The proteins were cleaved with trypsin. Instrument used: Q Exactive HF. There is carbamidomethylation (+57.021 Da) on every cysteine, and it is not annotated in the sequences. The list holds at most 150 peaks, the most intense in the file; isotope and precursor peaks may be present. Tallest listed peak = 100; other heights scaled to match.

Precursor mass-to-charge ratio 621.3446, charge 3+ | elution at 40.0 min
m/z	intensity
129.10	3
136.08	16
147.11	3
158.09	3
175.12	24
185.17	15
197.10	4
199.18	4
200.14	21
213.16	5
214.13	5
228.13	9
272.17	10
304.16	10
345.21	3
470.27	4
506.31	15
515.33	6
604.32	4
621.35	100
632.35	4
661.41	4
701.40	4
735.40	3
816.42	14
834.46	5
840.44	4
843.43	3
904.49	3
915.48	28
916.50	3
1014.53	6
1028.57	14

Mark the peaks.
y1 +R 175.12, y4 +QIV 515.33, y6 +AD 701.40, y7 +D 816.42, y8 +V 915.48, y9 +I 1028.57, b4 470.27, b7 +HGA 735.40, b8 +V 834.46, y1-NH3 158.09, VI-CO internal 185.17, VI internal 213.16, GAV internal 228.13

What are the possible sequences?
1. RLAEHGAVIVDADQIVR: 0.99

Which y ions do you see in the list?
y1, y4, y6, y7, y8 and y9.